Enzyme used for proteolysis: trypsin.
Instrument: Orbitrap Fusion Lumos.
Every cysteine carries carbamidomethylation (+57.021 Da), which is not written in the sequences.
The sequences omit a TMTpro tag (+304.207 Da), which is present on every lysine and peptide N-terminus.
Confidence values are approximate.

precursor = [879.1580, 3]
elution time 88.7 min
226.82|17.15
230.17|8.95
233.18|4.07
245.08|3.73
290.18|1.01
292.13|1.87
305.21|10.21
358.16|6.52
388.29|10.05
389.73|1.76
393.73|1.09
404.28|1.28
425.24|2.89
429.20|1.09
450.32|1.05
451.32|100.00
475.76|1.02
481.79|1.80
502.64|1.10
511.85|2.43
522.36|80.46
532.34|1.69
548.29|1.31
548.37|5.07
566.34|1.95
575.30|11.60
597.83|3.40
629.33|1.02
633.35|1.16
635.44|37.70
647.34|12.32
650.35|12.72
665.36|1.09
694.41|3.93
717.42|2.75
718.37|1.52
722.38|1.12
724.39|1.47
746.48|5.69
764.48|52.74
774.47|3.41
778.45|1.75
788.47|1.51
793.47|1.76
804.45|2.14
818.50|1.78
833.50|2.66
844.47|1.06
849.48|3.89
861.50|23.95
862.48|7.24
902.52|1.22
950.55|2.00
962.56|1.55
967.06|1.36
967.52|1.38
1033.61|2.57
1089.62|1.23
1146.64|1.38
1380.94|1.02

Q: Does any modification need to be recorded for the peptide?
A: No, none to report.

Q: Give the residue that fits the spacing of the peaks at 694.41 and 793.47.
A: For a gap of 99.06, the match is valine (V), with residue mass 99.07.

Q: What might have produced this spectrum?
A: {"VCTLALALEDVGPQAVQDK": "99%"}

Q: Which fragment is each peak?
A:
mz,ion
305.21,intact tag
358.16,int LED
404.28,b1
429.20,int ALED
451.32,y1
566.34,y2
665.36,b3
694.41,y3
778.45,b4
793.47,y4
849.48,b5
962.56,b6
1033.61,b7
1089.62,y7
1146.64,y8

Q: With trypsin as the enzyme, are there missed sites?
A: None were missed.

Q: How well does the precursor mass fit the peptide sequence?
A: Taking 879.1589 as the calculated m/z, the error equals -1.0 ppm.

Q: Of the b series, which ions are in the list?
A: b1, b3, b4, b5, b6 and b7.